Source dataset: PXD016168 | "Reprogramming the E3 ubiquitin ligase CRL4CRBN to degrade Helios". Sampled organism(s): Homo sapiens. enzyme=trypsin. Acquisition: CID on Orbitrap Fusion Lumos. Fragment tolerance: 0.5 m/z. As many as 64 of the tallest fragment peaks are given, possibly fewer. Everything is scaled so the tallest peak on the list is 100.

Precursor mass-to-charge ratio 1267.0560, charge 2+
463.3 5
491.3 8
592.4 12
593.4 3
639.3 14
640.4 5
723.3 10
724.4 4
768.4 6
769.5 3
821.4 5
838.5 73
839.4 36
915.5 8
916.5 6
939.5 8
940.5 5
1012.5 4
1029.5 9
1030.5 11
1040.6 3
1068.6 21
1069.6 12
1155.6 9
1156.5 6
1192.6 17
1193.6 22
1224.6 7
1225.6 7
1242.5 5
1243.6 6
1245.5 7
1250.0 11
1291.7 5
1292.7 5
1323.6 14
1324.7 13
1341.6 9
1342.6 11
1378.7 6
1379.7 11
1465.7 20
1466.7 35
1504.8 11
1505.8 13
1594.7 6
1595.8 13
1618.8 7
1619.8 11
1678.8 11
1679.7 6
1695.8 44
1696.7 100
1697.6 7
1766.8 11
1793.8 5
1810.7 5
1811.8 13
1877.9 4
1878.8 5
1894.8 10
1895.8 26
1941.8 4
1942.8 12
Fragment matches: {"838.5": "b5", "1695.8": "y14", "839.4": "b5 isotope", "1068.6": "b7", "1465.7": "y12", "1192.6": "y9", "1323.6": "b10-H2O", "639.3": "y5", "1069.6": "b7 isotope", "592.4": "b3", "1504.8": "b11", "1678.8": "y14-NH3", "723.3": "b4", "1894.8": "b14", "1029.5": "y8", "1341.6": "b10", "1155.6": "b8", "491.3": "b2", "939.5": "b6", "915.5": "y7", "1618.8": "b12", "1224.6": "b9-H2O", "1156.5": "b8 isotope", "1594.7": "y13", "1378.7": "y11", "1679.7": "y14-NH3 isotope", "768.4": "y6", "916.5": "y7 isotope", "1242.5": "b9", "1291.7": "y10", "640.4": "y5 isotope", "1810.7": "y15", "940.5": "b6 isotope", "821.4": "b5-NH3", "1292.7": "y10 isotope", "463.3": "a2", "1878.8": "b14-NH3 isotope", "1793.8": "y15-NH3", "724.4": "b4 isotope", "1877.9": "b14-NH3", "1941.8": "y16", "1012.5": "y8-NH3", "1040.6": "a7", "593.4": "b3 isotope", "769.5": "y6 isotope"}
Shortlist:
1. [+229.1629]-NFTMDTESSVYNFEGEDYR | 99%
Modifications: a TMT 6/10/11-plex tag on the N-terminus
Monoisotopic mass: 2532.0954 Da
Precursor error: +0.8 ppm
Share of listed intensity explained: 59%
Backbone bonds with an ion: 13 of 18
Protein match: SWI/SNF-related matrix-associated actin-dependent regulator of chromatin subfamily A member 5 (SMARCA5, O60264)
Location: 702-720
Taxon: Homo sapiens
Precursor neutral mass: 2532.097 Da
Order taken from the database: N1-F2, G15-R19